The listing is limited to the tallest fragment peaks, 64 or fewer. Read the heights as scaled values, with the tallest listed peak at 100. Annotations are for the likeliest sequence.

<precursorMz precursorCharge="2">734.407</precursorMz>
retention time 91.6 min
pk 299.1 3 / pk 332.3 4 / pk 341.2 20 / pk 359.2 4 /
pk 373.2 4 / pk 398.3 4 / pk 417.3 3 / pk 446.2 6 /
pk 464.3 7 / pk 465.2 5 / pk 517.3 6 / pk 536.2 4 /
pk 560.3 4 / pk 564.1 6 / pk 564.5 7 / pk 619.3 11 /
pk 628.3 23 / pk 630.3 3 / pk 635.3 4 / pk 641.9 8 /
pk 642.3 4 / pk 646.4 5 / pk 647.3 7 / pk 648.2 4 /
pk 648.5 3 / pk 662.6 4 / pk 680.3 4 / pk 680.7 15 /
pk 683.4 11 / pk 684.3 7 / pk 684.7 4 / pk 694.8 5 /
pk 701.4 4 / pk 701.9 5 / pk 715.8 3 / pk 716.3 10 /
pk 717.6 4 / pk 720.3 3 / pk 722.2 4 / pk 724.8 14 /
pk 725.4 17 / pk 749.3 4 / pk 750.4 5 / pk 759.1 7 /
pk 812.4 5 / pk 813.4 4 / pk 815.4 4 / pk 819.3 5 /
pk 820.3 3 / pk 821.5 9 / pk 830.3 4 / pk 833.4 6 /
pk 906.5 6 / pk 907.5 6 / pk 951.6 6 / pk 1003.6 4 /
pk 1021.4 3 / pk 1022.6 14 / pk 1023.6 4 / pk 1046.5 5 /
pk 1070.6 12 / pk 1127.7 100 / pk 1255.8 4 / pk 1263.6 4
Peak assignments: 341.2 = b3+; 359.2 = y3+; 446.2 = y4+; 517.3 = y5+; 619.3 = y12-H2O++; 628.3 = y12++; 630.3 = y6+; 683.4 = y7-H2O+; 701.4 = y7+; 725.4 = prec-H2O++; 749.3 = b7-H2O+; 750.4 = b7-NH3+; 812.4 = y8-H2O+; 821.5 = b8-NH3+; 951.6 = b9+; 1022.6 = b10+; 1023.6 = b10+ iso1; 1127.7 = y11+; 1255.8 = y12+
Assignment: VLQPEAEAIASLAR
Confidence: high
Runners-up: none
Explained intensity: 51% | Backbone bonds with an ion: 7 of 13 | Species: Prymnesium parvum | Order not fixed by the main ion series: V1-L2, P4-E7, L12-R14

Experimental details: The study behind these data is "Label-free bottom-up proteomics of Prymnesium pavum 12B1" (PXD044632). The analysed material came from Prymnesium parvum. The sample: strain: 12B1; material: lyophilized cell pellet; extract: tryptic peptides (urea/SDS lysate). Digestion enzyme: trypsin. Instrument: Orbitrap Fusion (fragmentation by CID). Fragment masses are of low resolution, good to about 0.5 m/z.